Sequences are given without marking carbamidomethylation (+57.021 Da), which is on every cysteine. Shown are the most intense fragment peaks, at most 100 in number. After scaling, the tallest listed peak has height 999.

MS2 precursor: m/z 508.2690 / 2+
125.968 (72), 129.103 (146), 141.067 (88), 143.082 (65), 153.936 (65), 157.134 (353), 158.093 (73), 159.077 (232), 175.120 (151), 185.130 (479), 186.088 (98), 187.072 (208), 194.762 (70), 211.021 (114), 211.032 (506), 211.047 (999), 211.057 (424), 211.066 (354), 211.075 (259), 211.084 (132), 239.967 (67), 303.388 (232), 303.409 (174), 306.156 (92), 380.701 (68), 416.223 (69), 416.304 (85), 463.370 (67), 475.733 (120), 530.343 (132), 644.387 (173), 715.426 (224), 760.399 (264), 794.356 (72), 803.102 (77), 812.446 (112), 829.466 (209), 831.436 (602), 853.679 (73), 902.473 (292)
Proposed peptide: GENANNIKR - secure
Elemental formula: C40H70N16O15; Share of listed intensity explained: 20%; Cleavages seen: 6 of 8; From protein: Leucine-rich PPR motif-containing protein, mitochondrial (bsf, Q9VJ86); Residues: 671-679; Neutral mass: 1014.523 Da
Assignments: 158.093 -> y1-NH3 | 159.077 -> a2 | 175.120 -> y1 | 187.072 -> b2 | 416.304 -> y3 | 530.343 -> y4 | 644.387 -> y5 | 715.426 -> y6 | 812.446 -> y7-NH3 | 829.466 -> y7

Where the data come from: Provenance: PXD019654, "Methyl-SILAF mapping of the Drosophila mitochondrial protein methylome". Species sampled: Drosophila melanogaster. Protease used: trypsin. Ion dissociation was performed by HCD.